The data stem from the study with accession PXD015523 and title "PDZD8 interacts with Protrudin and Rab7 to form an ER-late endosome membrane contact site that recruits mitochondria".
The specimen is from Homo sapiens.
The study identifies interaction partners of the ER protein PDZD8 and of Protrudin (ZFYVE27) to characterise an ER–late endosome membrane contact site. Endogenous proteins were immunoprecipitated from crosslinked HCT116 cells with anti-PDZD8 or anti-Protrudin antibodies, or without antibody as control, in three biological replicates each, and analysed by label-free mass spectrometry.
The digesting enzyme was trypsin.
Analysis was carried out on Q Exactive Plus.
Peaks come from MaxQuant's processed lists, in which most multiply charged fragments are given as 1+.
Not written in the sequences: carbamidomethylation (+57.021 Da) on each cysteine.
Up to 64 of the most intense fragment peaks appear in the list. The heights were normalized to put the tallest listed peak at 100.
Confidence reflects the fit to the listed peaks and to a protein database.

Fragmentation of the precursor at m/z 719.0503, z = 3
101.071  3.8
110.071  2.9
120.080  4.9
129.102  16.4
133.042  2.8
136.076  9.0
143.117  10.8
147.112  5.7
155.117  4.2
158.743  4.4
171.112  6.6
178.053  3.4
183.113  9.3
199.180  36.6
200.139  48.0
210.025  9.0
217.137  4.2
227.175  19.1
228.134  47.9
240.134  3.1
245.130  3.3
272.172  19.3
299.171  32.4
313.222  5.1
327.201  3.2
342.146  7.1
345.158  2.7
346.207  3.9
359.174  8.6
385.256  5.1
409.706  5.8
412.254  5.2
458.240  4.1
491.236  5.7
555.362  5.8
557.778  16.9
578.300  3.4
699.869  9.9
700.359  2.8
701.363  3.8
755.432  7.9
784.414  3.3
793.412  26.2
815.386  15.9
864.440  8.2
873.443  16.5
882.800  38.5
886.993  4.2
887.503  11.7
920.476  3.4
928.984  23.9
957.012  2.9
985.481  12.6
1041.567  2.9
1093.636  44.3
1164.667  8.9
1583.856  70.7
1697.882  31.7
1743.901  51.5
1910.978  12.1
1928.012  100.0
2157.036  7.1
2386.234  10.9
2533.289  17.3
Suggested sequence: NLALCPANHAPLQEAAVIPR
Estimated confidence: confident
PTMs: only the fixed ones; Elemental formula: C94H155N29O27S; Calculated monoisotopic mass: 2154.1368 Da; Source protein: Junction plakoglobin (JUP, P14923); Position in protein: 507-526; Taxon: Homo sapiens; Observed mass: 2154.129 Da
Ions assigned: 1928.01: y_18 | 1583.86: y_15 | 1743.90: y_16 | 200.14: a_2 | 228.13: b_2 | 1093.64: y_10 | 299.17: b_3 | 928.98: y_17 2+ | 272.17: y_2 | 1910.98: y_18-NH3 | 143.12: AV-CO internal | 699.87: y_13-NH3 2+ | 1164.67: y_11 | 755.43: y_7 | 171.11: AV internal | 555.36: y_5 | 491.24: PANHA internal | 412.25: b_4 | 385.26: y_3 | 458.24: LALC internal | 101.07: immonium Q | 920.48: y_17-NH3 2+ | 110.07: immonium H | 133.04: immonium C(cam) | 345.16: ALC internal